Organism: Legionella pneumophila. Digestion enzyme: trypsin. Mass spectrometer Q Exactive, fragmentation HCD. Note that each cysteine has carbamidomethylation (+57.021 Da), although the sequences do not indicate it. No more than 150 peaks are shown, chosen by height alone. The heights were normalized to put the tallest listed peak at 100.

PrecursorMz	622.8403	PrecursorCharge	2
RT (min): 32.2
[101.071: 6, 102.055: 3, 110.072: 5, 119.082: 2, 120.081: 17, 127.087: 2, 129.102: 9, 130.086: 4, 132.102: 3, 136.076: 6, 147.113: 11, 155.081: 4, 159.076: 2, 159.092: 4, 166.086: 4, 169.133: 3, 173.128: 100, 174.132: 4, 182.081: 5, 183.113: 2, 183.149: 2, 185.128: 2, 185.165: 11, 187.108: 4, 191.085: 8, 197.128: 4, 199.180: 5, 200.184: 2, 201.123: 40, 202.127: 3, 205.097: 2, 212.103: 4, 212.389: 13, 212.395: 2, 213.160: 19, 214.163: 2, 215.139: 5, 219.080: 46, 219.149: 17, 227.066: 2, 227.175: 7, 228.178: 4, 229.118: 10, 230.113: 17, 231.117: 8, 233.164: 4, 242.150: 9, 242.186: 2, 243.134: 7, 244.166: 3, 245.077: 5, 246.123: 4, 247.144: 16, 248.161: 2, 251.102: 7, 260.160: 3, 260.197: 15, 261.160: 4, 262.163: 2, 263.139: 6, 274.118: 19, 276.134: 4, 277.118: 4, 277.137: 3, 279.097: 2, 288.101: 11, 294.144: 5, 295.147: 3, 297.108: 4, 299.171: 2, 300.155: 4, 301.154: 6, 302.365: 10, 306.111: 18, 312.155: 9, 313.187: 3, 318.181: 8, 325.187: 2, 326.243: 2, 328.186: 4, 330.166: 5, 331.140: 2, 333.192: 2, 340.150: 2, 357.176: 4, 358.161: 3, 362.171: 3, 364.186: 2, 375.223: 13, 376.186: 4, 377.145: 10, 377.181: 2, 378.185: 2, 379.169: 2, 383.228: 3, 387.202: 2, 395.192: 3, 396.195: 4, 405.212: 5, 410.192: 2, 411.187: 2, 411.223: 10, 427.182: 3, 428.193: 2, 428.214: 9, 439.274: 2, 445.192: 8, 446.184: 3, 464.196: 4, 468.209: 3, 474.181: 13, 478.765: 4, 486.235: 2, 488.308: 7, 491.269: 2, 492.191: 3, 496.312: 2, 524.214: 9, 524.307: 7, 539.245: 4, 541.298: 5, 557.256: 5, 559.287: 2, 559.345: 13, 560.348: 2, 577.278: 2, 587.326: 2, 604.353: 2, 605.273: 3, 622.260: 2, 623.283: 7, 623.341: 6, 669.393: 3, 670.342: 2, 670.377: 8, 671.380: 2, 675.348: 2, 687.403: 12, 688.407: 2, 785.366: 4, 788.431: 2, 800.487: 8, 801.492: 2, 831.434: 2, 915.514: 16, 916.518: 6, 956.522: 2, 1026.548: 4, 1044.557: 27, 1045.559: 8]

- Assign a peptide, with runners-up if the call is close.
  * SLEDIQAIDIK	almost certain

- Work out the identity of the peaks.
  101.071: Q immonium | 102.055: E immonium | 129.102: y1-H2O | 130.086: y1-NH3 | 147.113: y1 | 173.128: a2 | 174.132: a2 M+1 | 183.113: b2-H2O | 201.123: b2 | 202.127: b2 M+1 | 242.186: y2-H2O | 260.197: y2 | 300.155: internal AID | 312.155: b3-H2O | 313.187: internal IQA | 330.166: b3 | 340.150: internal LED-H2O | 357.176: internal DIQ | 358.161: internal LED | 375.223: y3 | 427.182: b4-H2O | 428.214: internal DIQA | 445.192: b4 | 488.308: y4 | 559.345: y5 | 560.348: y5 M+1 | 669.393: y6-H2O | 670.377: y6-NH3 | 671.380: y6-NH3 M+1 | 687.403: y6 | 688.407: y6 M+1 | 800.487: y7 | 801.492: y7 M+1 | 915.514: y8 | 916.518: y8 M+1 | 1026.548: y9-H2O | 1044.557: y9 | 1045.559: y9 M+1

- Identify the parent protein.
  Ribosomal silencing factor RsfS (rsfS, A0A2S6EZ75), residues 14 to 24; number of other genes with the same peptide: 1.

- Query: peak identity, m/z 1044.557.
  Peak at m/z 1044.557, assigned y9: the last 9 residues (EDIQAIDIK), charge 1+.